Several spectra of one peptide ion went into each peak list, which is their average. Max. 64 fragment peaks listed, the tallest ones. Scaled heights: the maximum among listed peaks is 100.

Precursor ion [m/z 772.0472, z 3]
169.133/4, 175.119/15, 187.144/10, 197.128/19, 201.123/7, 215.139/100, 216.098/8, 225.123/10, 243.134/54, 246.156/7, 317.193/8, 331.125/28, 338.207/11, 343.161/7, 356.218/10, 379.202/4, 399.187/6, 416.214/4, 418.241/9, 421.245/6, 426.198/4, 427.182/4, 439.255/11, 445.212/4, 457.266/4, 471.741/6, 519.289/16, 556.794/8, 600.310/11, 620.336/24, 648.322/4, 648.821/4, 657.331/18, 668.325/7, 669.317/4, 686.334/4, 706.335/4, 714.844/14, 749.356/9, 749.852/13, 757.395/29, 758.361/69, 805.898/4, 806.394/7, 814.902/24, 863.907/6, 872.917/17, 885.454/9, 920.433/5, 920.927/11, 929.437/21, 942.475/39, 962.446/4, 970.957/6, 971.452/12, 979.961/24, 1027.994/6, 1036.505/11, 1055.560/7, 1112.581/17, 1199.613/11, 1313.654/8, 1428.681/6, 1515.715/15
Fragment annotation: 175.119 = y1 +R, 246.156 = y2 +A, 317.193 = y3 +A, 418.241 = y4 +T, 519.289 = y5 +T, 620.336 = y6 +T, 757.395 = y7 +H, 379.202 = y7(2+), 885.454 = y8 +Q, 942.475 = y9 +G, 471.741 = y9(2+), 1055.560 = y10 +L, 1112.581 = y11 +G, 556.794 = y11(2+), 1199.613 = y12 +S, 600.310 = y12(2+), 1313.654 = y13 +N, 657.331 = y13(2+), 1428.681 = y14 +D, 714.844 = y14(2+), 1515.715 = y15 +S, 758.361 = y15(2+), 814.902 = y16(2+) +I, 929.437 = y18(2+) +ND, 979.961 = y19(2+) +T, 1036.505 = y20(2+) +L, 243.134 = b2 +EI, 356.218 = b3 +L, 457.266 = b4 +T, 686.334 = b6 +ND, 648.322 = y13-H2O(2+), 648.821 = y13-NH3(2+), 706.335 = y14-NH3(2+), 749.356 = y15-H2O(2+), 749.852 = y15-NH3(2+), 805.898 = y16-H2O(2+), 806.394 = y16-NH3(2+), 863.907 = y17-NH3(2+), 920.433 = y18-H2O(2+), 920.927 = y18-NH3(2+), 970.957 = y19-H2O(2+), 971.452 = y19-NH3(2+), 1027.994 = y20-NH3(2+), 225.123 = b2-H2O, 338.207 = b3-H2O, 439.255 = b4-H2O, 668.325 = b6-H2O, 215.139 = a2, 201.123 = internal IS, 216.098 = internal TN, 331.125 = internal TND, 343.161 = internal NDI, 669.317 = b6-H2O 13C
Assignment: EILTNDISDNSGLGQHTTTAAR
Confidence: almost certain
PTMs: none
Theoretical neutral mass: 2313.1197 Da
Explained intensity: 91%
Cleavages seen: 19 of 21

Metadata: The analysed material came from Escherichia coli. Fragmentation was carried out by HCD.